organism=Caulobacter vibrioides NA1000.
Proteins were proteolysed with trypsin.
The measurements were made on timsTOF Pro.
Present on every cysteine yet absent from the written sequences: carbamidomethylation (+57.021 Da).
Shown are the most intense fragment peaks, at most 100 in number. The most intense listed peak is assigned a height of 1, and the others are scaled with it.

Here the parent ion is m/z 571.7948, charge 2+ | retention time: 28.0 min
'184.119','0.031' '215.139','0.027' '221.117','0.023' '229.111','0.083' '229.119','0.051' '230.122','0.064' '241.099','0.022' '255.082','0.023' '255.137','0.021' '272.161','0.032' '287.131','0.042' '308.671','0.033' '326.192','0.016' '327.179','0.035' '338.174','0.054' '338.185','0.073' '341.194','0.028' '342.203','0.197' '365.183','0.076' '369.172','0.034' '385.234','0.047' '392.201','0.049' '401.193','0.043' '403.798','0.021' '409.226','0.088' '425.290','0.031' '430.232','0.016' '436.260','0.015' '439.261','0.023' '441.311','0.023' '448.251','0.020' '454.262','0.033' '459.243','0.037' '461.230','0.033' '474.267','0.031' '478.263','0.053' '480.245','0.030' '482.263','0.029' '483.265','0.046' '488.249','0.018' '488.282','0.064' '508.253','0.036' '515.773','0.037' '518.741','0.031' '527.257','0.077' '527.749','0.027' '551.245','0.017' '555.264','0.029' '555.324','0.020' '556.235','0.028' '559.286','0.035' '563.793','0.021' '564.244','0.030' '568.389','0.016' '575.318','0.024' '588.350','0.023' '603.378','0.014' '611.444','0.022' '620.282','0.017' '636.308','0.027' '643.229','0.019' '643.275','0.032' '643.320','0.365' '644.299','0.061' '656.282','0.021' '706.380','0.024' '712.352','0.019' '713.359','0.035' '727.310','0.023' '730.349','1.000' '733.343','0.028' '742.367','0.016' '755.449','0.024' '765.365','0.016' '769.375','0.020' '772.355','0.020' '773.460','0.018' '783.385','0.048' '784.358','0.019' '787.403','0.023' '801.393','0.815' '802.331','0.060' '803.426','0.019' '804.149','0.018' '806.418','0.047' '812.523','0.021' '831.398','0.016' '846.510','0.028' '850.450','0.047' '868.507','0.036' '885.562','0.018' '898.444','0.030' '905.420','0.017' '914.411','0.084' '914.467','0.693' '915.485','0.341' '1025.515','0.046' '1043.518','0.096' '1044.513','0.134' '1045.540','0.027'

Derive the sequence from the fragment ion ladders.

At charge 2+, a precursor m/z of 571.7948 gives a neutral mass of 1141.575 Da.

Starting from water plus a proton (19.018), the y series reads from the C-terminus:
y2 338.185: +319.167 = possibly R + Y (order not shown)
y3 409.226: +71.041 = A
y5 643.320: +234.094 = possibly A + Y, or F + S, or H + P (order not shown)
y6 730.349: +87.029 = S
y7 801.393: +71.044 = A
y8 914.467: +113.074 = L/I
y9 1043.518: +129.051 = E
The gap from the last y ion to the whole peptide (MH+) is 99.06, which corresponds to V

b series, N-terminal end first, starting from the mass of a proton (1.007):
b2 229.119: +228.112 = possibly D + L/I, or E + V, or M + P (order not shown)
b3 342.203: +113.084 = L/I

Together the steps give VELAS<gap 234.094>A<gap 319.167>, with each open stretch written as its mass. Mass does not tell L from I, so L stands for either.

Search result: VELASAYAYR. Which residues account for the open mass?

AY weighs 234.100, for the gap of 234.094.
YR weighs 319.164, for the gap of 319.167.
Peptide mass: 1141.577 Da (calculated).

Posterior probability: 0.99
Fragment annotation: 229.119 b2, 272.161 LAS internal, 338.185 y2, 342.203 b3, 392.201 y3-NH3, 401.193 y7^2, 409.226 y3, 482.263 b5-H2O, 555.264 y4-NH3, 643.320 y5, 712.352 y6-H2O, 730.349 y6, 783.385 y7-H2O, 784.358 y7-NH3, 787.403 b8-H2O, 801.393 y7, 914.467 y8, 1025.515 y9-H2O, 1043.518 y9